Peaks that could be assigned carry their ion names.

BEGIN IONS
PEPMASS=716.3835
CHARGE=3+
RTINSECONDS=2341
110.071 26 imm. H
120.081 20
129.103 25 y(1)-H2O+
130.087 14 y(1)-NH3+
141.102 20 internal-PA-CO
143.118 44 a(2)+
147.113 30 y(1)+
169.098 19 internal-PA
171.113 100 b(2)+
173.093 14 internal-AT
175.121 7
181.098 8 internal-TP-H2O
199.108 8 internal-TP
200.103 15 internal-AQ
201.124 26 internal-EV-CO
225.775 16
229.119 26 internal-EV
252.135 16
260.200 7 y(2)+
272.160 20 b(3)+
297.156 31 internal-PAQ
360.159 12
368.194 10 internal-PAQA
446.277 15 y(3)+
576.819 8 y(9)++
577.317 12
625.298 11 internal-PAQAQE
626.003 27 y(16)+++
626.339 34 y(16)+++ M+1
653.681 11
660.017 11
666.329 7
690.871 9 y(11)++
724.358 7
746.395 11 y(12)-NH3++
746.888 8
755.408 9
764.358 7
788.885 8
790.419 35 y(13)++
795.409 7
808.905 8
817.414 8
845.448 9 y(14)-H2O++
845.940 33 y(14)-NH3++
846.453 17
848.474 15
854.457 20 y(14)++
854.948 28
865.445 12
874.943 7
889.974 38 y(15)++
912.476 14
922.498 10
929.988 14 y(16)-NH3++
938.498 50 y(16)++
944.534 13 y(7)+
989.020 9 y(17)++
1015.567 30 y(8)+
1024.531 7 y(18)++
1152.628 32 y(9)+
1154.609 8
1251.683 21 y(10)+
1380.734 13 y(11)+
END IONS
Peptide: VATPAQAQEVHANLRDWLK, 0.99
Modifications: none | Bonds covered: 14 of 18 | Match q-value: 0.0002 | Observed mass: 2146.129 Da

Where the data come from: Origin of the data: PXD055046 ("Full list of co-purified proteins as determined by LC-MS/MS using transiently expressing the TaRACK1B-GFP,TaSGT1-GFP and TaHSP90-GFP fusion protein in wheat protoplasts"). The sample is from Triticum aestivum. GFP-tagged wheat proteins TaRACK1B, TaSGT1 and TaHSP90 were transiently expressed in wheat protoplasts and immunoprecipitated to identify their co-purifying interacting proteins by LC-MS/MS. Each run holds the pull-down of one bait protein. The sample: material: protoplasts; genotype: transient expression of TaSGT1-GFP; treatment: bait TaSGT1-GFP; time: 16 h after transfection; extract: immunoprecipitation eluate. Digested with trypsin. Fragmentation was carried out by HCD.